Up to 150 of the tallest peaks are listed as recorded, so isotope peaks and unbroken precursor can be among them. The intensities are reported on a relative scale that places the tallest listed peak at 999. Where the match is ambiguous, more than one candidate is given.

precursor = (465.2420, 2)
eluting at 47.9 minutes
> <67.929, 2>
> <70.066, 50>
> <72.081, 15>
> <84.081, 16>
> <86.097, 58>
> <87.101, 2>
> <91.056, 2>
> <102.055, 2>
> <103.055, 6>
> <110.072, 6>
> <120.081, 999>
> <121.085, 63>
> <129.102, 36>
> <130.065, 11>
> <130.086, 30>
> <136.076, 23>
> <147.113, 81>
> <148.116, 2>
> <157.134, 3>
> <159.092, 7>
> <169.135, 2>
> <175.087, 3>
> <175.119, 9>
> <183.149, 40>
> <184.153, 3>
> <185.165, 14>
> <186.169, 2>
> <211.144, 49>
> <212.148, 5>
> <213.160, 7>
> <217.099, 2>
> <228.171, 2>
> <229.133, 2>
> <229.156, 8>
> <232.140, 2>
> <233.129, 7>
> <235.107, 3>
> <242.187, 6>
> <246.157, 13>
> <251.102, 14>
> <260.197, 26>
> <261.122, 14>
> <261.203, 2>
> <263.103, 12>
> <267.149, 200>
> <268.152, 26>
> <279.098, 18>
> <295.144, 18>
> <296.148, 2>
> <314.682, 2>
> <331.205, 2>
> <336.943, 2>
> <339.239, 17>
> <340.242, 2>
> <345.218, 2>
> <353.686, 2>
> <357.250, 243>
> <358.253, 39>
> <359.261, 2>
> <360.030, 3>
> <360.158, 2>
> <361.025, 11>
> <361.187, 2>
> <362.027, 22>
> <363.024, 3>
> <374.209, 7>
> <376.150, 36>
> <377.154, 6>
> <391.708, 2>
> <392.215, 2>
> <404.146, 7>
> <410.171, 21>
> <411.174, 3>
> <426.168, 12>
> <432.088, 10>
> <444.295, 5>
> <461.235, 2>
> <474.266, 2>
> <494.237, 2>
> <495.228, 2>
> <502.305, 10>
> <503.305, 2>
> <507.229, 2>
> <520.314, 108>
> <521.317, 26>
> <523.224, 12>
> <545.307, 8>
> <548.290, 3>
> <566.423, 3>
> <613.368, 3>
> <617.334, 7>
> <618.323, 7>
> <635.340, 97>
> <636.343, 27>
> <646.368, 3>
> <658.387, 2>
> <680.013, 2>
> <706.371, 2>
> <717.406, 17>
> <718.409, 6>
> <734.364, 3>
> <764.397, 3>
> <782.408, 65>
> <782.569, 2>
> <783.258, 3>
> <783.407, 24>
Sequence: FFDYPLK 99%
Molecular formula: C48H64N8O11 | Precursor error: -0.0 ppm | Share of listed intensity explained: 90% | Bond coverage: 6 of 6 | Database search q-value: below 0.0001 | Protein match: Adrenodoxin reductase (FRAAL2849, Q0RLW0) | Measured neutral mass: 928.469 Da | Residues the ladder does not order: none
Assigned peaks: y_1 +K = 147.113, y_2 +L = 260.197, y_3 +P = 357.250, y_4 +Y = 520.314, y_5 +D = 635.340, y_6 +F = 782.408, y_6^2+ = 391.708, b_2 +FF = 295.144, b_3 +D = 410.171, y_1-H2O = 129.102, y_1-NH3 = 130.086, y_2-H2O = 242.187, y_3-H2O = 339.239, y_4-H2O = 502.305, y_5-H2O = 617.334, y_6-H2O = 764.397, a_2 = 267.149, int(PL-CO) = 183.149, int(PL) = 211.144, int(YP-CO) = 233.129, int(FD-CO) = 235.107, int(DY-CO) = 251.102, int(YP) = 261.122, int(FD) = 263.103, int(DY) = 279.098, int(YPL) = 374.209, int(DYP) = 376.150, int(FDY) = 426.168, immonium P = 70.066, immonium K-NH3 = 84.081, immonium L/I = 86.097, immonium F = 120.081, immonium Y = 136.076, immonium L/I isotope = 87.101, immonium F isotope = 121.085, y_1 isotope = 148.116, int(PL-CO) isotope = 184.153, int(PL) isotope = 212.148, y_2 isotope = 261.203, a_2 isotope = 268.152, b_2 isotope = 296.148, y_3-H2O isotope = 340.242, y_3 isotope = 358.253, int(DYP) isotope = 377.154, b_3 isotope = 411.174, y_4-H2O isotope = 503.305, y_4 isotope = 521.317, y_5 isotope = 636.343, y_6 isotope = 783.407

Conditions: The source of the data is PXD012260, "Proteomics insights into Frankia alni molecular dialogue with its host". Source organism: Frankia alni ACN14a. Sample details: strain: ACN14a. Enzyme: trypsin. The mass spectrometer used for acquisition was Q Exactive.